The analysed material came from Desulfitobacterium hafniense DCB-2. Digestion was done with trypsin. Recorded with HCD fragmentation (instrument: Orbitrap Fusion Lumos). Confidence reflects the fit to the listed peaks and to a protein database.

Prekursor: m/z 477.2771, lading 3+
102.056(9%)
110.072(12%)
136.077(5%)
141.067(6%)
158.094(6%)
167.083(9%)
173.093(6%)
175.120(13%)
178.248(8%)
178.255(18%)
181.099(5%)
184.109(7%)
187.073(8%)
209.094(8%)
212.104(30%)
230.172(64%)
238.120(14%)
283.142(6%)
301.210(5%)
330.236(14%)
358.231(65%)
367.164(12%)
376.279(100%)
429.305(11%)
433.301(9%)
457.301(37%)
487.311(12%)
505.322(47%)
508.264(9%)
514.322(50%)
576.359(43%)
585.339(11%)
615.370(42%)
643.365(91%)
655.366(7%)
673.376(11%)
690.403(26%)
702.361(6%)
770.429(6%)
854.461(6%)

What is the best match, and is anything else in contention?
(tmt)-QVGEPNAEK(tmt) (confidence 99%)

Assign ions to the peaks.
* 376.279 = y1+
* 505.322 = y2+
* 576.359 = y3+
* 690.403 = y4+
* 358.231 = b1+
* 457.301 = b2+
* 514.322 = b3+
* 643.365 = b4+
* 854.461 = b6+
* 487.311 = y2-H2O+
* 673.376 = y4-NH3+
* 770.429 = y5-NH3+
* 330.236 = a1+
* 429.305 = a2+
* 615.370 = a4+
* 184.109 = internal-PN-CO
* 187.073 = internal-GE
* 212.104 = internal-PN
* 283.142 = internal-PNA
* 102.056 = E immonium
* 230.172 = intact tag

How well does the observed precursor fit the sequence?
With a calculated m/z of 477.2732, the error comes to +8.1 ppm.